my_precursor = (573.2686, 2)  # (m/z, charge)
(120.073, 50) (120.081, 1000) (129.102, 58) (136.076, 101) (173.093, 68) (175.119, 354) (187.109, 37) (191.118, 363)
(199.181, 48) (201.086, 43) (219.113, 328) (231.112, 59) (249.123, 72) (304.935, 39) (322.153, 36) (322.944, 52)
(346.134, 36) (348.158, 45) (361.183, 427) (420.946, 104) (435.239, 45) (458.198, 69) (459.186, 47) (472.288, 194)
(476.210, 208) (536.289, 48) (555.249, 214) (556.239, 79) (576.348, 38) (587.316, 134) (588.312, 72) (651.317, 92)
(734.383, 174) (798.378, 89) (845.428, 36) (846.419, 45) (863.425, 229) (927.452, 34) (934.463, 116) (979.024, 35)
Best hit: FAEFDTIM(ox)R, 99%
Mods: oxidation on M8
Monoisotopic mass: 1144.5223 Da
Mass error: +0.3 ppm
Matched intensity: 63%
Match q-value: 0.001
Protein match: Myosin (PTSG_02918, F2U3Q4)
Residues: 728-736
Neutral mass: 1144.523 Da
Residues whose order the peaks leave open: F1-A2
Peak identities: immonium F 120.081; a2+ 191.118; y1+ 175.119; b2+ 219.113; y7-CH4SO+ 863.425; y4-CH4SO+ 472.288; y6-CH4SO+ 734.383; y5-CH4SO+ 587.316; y8-CH4SO+ 934.463; y5+ 651.317; y6+ 798.378; internal AE-CO 173.093; y4+ 536.289; b3+ 348.158; y3+ 435.239; internal AE 201.086; y2+ 322.153

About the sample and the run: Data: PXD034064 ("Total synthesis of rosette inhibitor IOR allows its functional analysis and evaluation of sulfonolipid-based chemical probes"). Digestion: trypsin.